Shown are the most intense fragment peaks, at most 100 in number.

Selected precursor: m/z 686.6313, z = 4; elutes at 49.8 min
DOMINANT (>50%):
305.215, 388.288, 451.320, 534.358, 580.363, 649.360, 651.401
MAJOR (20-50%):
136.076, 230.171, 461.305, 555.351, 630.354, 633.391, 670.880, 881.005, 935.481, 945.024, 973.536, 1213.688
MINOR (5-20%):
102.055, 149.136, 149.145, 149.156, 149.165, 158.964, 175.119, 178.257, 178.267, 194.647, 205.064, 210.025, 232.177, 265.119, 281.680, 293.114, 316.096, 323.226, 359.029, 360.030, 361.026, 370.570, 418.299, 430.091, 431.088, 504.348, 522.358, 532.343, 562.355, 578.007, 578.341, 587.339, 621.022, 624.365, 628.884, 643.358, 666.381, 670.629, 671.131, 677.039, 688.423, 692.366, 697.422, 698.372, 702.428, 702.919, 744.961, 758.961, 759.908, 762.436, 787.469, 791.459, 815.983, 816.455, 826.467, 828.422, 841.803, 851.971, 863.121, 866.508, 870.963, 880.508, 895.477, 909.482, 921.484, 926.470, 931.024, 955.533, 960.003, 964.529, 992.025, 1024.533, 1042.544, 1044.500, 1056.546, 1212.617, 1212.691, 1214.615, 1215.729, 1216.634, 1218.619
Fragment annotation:
| m/z | ion |
|---|---|
| 451.320 | y1 |
| 580.363 | y2 |
| 651.401 | y3 |
| 555.351 | b4++ |
| 370.570 | b4+++ |
| 628.884 | b5++ |
| 758.961 | b7++ |
| 787.469 | b8++ |
| 815.983 | b9++ |
| 880.508 | b10++ |
| 587.339 | b10+++ |
| 945.024 | b11++ |
| 630.354 | b11+++ |
| 973.536 | b12++ |
| 649.360 | b12+++ |
| 698.372 | b13+++ |
| 562.355 | y2-H2O |
| 281.680 | y2-H2O++ |
| 633.391 | y3-H2O |
| 791.459 | y5-CH4SO |
| 964.529 | b12-H2O++ |
| 670.629 | precursor-CH4SO++++ |
| 102.055 | imm(E) |
| 305.215 | whole tag |
| 670.880 | precursor-CH4SO++++ isotope |
| 671.131 | precursor-CH4SO++++ 2nd isotope |
| 881.005 | b10++ isotope |
Suggested sequence: (tmtpro)-RK(tmtpro)TDFFIGGEEGM(ox)AEK(tmtpro)
Match confidence: 99%
Modified residues: a TMTpro tag on the N-terminus, a TMTpro tag on K2, oxidation on M13 and a TMTpro tag on K16 | Theoretical neutral mass: 2742.4832 Da | Share of listed intensity explained: 45% | Bonds covered: 11 of 15 | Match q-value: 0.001 | Protein: Nuclear migration protein nudC (Nudc, O35685) | Protein positions: 38-53 | Protein's organism: Mus musculus

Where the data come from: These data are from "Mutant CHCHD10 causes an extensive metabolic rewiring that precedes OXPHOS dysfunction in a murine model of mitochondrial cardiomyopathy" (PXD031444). Material from Mus musculus was analysed. Recorded for this sample: material: heart. The digest was prepared with trypsin. MS instrument: Orbitrap Fusion Lumos | fragmentation: HCD.